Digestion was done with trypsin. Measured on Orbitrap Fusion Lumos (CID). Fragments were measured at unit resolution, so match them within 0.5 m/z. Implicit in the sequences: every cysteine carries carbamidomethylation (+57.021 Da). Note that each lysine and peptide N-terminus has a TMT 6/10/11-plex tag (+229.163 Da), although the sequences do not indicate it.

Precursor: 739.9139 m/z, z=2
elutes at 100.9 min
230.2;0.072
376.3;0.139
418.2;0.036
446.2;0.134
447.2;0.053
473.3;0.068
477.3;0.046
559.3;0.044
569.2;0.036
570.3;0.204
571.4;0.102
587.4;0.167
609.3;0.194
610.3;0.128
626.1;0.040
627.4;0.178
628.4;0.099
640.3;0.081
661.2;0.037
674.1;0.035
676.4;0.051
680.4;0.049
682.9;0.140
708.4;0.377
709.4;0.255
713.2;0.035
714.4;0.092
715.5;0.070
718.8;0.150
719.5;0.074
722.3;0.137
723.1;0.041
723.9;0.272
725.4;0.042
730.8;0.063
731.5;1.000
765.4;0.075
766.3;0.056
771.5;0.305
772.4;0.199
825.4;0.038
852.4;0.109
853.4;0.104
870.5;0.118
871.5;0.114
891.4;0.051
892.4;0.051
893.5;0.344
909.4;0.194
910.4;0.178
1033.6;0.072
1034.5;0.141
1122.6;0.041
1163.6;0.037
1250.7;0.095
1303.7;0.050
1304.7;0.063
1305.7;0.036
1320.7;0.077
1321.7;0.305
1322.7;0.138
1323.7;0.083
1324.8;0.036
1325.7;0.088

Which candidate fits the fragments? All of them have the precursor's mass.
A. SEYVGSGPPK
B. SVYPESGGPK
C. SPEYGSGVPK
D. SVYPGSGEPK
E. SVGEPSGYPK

Which one? A, SEYVGSGPPK.

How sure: near certain
What each peak is: 376.3: y1, 418.2: a2, 446.2: b2, 447.2: b2 13C, 473.3: y2, 570.3: y3, 571.4: y3 13C, 609.3: b3, 627.4: y4, 680.4: a4, 708.4: b4, 714.4: y5, 765.4: b5, 771.5: y6, 852.4: b6, 870.5: y7, 891.4: b7-H2O, 892.4: b7-NH3, 909.4: b7, 1033.6: y8